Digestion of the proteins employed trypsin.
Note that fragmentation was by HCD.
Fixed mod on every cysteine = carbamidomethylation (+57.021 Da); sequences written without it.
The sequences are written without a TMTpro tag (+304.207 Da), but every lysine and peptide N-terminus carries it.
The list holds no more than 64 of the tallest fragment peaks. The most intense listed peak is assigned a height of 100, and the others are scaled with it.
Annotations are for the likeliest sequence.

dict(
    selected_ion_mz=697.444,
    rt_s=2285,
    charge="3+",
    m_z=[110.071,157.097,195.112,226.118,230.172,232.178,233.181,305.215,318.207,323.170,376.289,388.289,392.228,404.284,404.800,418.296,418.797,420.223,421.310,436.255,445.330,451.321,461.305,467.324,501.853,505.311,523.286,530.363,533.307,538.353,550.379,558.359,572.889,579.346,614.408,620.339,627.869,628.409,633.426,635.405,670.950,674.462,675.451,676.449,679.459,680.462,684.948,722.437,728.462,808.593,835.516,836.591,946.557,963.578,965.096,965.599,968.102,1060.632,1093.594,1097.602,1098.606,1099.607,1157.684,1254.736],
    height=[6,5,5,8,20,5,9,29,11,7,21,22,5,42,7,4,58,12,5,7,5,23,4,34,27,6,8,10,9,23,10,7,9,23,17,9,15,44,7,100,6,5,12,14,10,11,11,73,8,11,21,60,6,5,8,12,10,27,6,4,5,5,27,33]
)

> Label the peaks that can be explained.
y1 (451.321) | y2 (538.353) | y3 (635.405) | y3²⁺ (318.207) | y4 (722.437) | y5 (835.516) | y6 (963.578) | y7 (1060.632) | y8 (1157.684) | y8²⁺ (579.346) | y9 (1254.736) | y9²⁺ (627.869) | b1 (404.284) | b2 (836.591) | b2²⁺ (418.797) | b3²⁺ (467.324) | b6²⁺ (628.409) | b7²⁺ (684.948) | b8²⁺ (728.462) | y6-NH3 (946.557) | a1 (376.289) | a2 (808.593) | PP internal (195.112) | PQ internal (226.118) | PPQ internal (323.170) | PPPQ internal (420.223) | PPQI internal (436.255) | PPQIS internal (523.286) | KP internal (530.363) | PPPQI internal (533.307) | PPPQIS internal (620.339) | intact tag (305.215)

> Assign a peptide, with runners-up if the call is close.
VKPPPQISPSK - 99%

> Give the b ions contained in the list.
b1, b2, b3, b6, b7 and b8.

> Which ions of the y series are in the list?
y1, y2, y3, y4, y5, y6, y7, y8 and y9.

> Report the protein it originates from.
BCAS3 microtubule associated cell migration factor (BCAS3, Q9H6U6), residues 563 to 573.